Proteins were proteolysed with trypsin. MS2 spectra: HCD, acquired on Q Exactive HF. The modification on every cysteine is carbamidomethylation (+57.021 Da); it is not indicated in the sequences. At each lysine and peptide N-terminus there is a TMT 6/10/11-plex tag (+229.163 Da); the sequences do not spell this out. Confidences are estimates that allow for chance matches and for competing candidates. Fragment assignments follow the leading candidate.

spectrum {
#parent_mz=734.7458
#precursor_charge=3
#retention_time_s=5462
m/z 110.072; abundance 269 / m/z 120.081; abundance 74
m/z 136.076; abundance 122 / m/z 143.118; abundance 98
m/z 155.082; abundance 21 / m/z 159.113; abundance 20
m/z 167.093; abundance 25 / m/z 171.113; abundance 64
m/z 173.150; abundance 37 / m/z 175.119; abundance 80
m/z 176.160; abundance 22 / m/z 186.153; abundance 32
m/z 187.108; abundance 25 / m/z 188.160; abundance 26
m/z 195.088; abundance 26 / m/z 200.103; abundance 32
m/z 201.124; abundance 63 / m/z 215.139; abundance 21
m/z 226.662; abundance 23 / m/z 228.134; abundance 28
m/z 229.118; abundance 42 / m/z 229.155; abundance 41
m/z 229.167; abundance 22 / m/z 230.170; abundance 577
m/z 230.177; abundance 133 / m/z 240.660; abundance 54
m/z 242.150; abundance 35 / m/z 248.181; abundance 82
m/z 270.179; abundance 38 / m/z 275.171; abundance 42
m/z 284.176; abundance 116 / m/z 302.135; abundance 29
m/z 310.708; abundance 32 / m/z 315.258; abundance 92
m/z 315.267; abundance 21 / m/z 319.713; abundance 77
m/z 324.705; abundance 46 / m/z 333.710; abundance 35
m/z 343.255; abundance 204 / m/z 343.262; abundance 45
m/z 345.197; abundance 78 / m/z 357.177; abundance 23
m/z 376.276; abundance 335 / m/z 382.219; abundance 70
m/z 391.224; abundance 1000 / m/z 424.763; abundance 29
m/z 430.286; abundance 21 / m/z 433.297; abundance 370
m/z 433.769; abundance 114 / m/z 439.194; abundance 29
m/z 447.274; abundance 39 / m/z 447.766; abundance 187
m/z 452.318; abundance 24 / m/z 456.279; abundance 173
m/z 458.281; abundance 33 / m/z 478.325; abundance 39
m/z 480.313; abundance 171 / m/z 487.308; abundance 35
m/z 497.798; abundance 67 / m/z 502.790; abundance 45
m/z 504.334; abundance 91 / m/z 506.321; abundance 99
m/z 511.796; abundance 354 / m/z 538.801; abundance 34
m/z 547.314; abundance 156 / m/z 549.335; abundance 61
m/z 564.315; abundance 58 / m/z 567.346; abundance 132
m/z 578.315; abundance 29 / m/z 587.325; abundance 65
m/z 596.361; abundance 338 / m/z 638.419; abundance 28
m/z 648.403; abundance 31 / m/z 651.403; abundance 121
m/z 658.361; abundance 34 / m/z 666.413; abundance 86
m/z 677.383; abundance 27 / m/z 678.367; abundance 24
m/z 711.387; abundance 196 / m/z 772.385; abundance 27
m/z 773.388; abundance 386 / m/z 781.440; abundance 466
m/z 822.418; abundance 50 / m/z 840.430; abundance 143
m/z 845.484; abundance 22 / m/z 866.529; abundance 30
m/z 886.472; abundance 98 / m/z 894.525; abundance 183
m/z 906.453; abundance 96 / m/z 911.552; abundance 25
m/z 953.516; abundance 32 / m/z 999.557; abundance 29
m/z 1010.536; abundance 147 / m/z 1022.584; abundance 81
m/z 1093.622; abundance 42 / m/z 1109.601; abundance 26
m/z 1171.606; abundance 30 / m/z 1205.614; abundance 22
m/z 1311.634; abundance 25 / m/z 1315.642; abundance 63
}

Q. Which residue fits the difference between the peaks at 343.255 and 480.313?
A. Peak-to-peak difference 137.058; matches histidine (H), residue mass 137.059.

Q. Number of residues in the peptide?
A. The peptide is 16 residues long.

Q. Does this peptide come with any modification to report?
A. Nope.

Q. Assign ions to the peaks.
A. 391.224 b5++, 230.170 intact tag, 781.440 b5, 433.297 y2, 511.796 b7++, 596.361 y3, 376.276 y1, 110.072 H immonium, 343.255 b1, 711.387 y4, 447.766 b6++, 894.525 b6, 480.313 b2, 547.314 b8++, 1010.536 y7, 840.430 y5, 567.346 b3, 136.076 Y immonium, 284.176 b3++, 143.118 AV-CO internal, 315.258 a1, 666.413 b4, 1022.584 b7, 382.219 b5-H2O++, 171.113 AV internal, 201.124 DL-CO internal, 549.335 b3-H2O, 240.660 b2++, 822.418 y5-H2O, 324.705 b4-H2O++, 502.790 b7-H2O++, 229.118 DL internal, 275.171 b3-H2O++, 1093.622 b8, 270.179 VGL internal, 242.150 LQ internal, 333.710 b4++, 538.801 b8-NH3++, 953.516 y6, 200.103 QA internal, 648.403 b4-H2O, 866.529 a6, 302.135 SVD internal, 439.194 HSVD internal, 228.134 AVG internal, 638.419 a4, 1109.601 y8, 187.108 SV internal, 452.318 a2, 357.177 DLQ internal, 159.113 SV-CO internal

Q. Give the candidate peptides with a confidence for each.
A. IHSVDLQAVGLEDYGK (prob. 0.99)

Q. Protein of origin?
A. Acyl-CoA dehydrogenase family member 10 (ACAD10, Q6JQN1), residues 398 to 413.

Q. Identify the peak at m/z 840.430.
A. At m/z 840.430 the ion is y5, which denotes the last 5 residues (EDYGK), charge 1+.

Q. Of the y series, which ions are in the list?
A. y1, y2, y3, y4, y5, y6, y7 and y8.

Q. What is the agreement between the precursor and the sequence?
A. Computed m/z 734.7439, giving +2.6 ppm error.